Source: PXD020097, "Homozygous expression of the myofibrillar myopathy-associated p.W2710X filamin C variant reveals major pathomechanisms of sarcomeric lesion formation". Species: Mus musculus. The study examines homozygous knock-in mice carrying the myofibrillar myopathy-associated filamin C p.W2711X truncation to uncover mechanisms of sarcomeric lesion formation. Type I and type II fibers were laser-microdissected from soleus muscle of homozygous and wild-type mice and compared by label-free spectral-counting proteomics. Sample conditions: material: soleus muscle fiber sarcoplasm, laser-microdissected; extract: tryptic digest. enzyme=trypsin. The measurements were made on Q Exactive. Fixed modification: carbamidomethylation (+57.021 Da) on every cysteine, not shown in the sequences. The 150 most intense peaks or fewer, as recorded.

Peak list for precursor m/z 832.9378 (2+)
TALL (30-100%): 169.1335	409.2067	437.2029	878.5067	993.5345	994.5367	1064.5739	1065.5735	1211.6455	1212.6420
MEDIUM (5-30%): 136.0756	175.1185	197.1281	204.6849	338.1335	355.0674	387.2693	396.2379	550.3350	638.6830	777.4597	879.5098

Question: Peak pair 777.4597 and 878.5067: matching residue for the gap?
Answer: For a gap of 101.0470, the match is threonine (T), with residue mass 101.0477.

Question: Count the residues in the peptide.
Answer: 14 residues long.

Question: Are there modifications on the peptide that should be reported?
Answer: No.

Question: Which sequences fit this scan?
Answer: QEPVFADTNLYVLR - 99%

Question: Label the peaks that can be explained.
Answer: 1064.5739 y9; 993.5345 y8; 1211.6455 y10; 169.1335 int. PV-CO; 437.2029 b4-NH3; 1212.6420 y10 13C; 1065.5735 y9 13C; 994.5367 y8 13C; 878.5067 y7; 338.1335 b3-NH3; 550.3350 y4; 387.2693 y3; 777.4597 y6; 879.5098 y7 13C; 197.1281 int. PV; 175.1185 y1; 136.0756 Y immonium

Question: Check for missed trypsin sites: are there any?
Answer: Zero missed sites.